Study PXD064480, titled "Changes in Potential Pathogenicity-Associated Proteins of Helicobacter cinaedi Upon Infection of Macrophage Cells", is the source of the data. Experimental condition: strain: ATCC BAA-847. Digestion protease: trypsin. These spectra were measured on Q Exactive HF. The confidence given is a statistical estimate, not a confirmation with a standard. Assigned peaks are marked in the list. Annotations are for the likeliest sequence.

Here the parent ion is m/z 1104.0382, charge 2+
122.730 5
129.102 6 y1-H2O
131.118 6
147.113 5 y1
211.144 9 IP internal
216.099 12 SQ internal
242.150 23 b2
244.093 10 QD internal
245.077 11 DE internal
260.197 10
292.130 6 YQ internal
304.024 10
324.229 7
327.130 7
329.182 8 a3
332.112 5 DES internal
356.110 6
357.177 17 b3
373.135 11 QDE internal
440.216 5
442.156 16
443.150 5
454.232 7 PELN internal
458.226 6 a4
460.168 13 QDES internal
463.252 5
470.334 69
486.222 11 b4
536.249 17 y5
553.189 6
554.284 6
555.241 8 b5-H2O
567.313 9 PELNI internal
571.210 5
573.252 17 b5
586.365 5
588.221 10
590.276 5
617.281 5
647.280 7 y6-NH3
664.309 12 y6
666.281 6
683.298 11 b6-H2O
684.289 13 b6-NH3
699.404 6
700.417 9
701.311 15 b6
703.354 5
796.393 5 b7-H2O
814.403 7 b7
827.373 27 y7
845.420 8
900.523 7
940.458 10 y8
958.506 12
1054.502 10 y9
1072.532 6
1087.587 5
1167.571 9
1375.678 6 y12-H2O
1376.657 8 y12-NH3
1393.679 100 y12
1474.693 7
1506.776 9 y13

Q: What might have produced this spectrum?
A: IQDESQIPELNIYQC[Carbamidomethyl]GTAK (99%)

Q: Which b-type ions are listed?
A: b2, b3, b4, b5, b6 and b7.

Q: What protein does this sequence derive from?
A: S-ribosylhomocysteine lyase (ygaG, A0AAI8QHG8), residues 114 to 132.